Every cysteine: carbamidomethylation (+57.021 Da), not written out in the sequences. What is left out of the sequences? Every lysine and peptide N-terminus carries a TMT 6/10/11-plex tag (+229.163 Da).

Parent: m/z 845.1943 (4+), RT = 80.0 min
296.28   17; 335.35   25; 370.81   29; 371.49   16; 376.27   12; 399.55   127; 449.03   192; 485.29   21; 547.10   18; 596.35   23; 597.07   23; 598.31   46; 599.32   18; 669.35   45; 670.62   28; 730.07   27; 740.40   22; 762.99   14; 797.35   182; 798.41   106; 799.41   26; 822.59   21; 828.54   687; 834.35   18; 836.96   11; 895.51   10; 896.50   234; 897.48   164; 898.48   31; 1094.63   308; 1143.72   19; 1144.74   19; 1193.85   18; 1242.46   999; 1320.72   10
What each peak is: 828.54 is y23^3, 896.50 is b8, 449.03 is y7^2 or b8^2, 797.35 is b7, 897.48 is b8 M+1, 399.55 is b7^2, 798.41 is b7 M+1, 598.31 is b4, 669.35 is b5, 370.81 is b6^2, 335.35 is b5^2, 596.35 is b11^2, 740.40 is b6, 485.29 is b3, 599.32 is b4 M+1
Best candidate: AIAIAAGVPVVPGTDAPITSLHEAHEFSNTY - high
Elemental formula: C150[13C]4H238N37[15N]O47; Cleavages seen: 7 of 30; Organism: Homo sapiens; Order not fixed by the main ion series: A1-A3, P9-V11, P12-Y31

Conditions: Organism of origin: Homo sapiens. Proteins were subjected to digestion with trypsin. Ion dissociation was performed by CID. Fragment tolerance: 0.5 m/z.